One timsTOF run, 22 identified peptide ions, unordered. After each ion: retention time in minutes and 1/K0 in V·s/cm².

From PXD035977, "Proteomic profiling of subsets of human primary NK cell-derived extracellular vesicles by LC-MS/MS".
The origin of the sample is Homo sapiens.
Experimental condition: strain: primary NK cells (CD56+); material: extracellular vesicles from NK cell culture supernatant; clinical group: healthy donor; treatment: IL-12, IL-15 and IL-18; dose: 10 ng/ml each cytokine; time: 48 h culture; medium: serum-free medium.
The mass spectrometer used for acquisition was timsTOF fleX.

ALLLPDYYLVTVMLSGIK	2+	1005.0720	65.4	1.231
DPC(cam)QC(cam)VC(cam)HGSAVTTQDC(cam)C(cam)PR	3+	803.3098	11.9	1.001
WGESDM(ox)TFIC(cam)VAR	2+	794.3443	31.0	1.012
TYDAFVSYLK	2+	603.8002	33.6	0.946
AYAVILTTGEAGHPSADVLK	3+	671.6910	29.2	0.952
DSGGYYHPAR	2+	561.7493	8.2	0.857
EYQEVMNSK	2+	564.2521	10.1	0.864
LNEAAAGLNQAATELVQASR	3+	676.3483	37.5	0.946
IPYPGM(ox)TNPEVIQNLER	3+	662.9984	32.5	0.939
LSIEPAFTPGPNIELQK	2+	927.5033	39.5	1.118
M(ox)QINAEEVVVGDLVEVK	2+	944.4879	49.5	1.160
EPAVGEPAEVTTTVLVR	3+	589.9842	31.6	0.898
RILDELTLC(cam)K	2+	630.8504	25.4	0.917
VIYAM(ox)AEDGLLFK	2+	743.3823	35.7	1.035
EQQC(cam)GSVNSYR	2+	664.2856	8.3	0.916
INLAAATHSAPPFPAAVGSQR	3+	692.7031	29.3	0.862
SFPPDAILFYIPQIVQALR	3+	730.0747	65.4	0.966
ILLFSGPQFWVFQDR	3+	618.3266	58.3	0.873
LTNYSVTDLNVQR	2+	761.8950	24.6	1.007
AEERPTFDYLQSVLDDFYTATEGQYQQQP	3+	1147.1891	62.0	1.130
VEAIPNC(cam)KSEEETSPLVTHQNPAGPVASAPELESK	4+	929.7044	26.3	0.979
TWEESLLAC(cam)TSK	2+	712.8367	30.2	0.973